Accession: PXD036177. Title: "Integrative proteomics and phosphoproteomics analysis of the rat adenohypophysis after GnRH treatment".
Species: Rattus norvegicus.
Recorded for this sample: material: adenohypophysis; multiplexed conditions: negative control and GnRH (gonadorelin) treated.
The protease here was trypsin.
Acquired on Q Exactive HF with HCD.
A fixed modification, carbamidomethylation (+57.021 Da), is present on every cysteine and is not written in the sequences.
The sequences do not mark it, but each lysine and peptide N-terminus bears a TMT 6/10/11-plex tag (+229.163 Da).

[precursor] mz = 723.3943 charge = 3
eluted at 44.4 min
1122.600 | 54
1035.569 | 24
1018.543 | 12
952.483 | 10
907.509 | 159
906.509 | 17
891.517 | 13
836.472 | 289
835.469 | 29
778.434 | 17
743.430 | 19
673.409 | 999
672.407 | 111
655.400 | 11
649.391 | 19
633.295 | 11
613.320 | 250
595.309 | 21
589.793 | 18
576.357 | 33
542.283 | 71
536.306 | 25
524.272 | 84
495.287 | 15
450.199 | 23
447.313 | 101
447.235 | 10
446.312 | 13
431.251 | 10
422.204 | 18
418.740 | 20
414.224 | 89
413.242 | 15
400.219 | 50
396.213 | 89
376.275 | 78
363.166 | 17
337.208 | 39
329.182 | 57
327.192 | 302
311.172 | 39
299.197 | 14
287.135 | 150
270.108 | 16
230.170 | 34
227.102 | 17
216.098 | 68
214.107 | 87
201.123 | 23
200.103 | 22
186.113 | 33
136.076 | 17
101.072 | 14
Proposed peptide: HQPSWSPEVLELCK (confidence 90%)
Modified residues: only the fixed ones
Molecular formula: C92[13C]8H156N22[15N]2O27S
Precursor error: +5.0 ppm
Matched intensity: 6%
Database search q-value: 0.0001
Taxon: Rattus norvegicus
Neutral mass: 2167.161 Da
Order not shown by the fragments: H1-Q2, P3-S6, P7-E8
Peak annotations: 101.07 (Imm-Q); 230.17 (cleaved tag); 376.28 (y1); 495.29 (b2); 536.31 (y2); 589.79 (b8^2+); 649.39 (y3); 778.43 (y4); 891.52 (y5); 952.48 (b6)